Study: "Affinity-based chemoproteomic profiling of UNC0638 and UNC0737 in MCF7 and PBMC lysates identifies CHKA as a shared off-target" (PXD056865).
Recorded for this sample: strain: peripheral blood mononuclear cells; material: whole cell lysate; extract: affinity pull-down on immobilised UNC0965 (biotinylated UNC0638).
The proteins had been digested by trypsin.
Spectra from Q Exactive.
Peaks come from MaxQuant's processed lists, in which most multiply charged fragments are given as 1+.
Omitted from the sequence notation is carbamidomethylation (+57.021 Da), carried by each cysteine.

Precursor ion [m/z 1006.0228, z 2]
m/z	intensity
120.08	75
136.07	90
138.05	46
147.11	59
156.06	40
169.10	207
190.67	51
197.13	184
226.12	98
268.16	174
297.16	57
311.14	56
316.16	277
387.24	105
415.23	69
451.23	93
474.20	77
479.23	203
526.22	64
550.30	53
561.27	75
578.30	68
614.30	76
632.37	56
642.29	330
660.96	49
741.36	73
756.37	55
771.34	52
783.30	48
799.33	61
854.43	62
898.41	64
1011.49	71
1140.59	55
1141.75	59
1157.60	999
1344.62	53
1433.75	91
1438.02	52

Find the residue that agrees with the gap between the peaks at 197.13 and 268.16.
Between the peaks lies a gap of 71.03, matching alanine (A), for which the residue mass is 71.04.

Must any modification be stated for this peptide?
The answer is no.

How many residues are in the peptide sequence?
Its length is 17 residues.

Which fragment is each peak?
147.11: y1
632.37: y5
1157.60: y10
1433.75: y12
197.13: b2
268.16: b3
415.23: b4
578.30: b5
741.36: b6
854.43: b7
1140.59: y10-17
387.24: a4
550.30: a5
169.10: int(PA)
226.12: int(PQ)
311.14: int(FY)
316.16: int(PAF)
474.20: int(FYY)
479.23: int(PAFY)
526.22: int(PQAND)
642.29: int(PAFYY)
120.08: imm. F
136.07: imm. Y

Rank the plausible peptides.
{"VPAFYYIPQANDCLVLK": "99%"}

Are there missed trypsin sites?
Count: 0.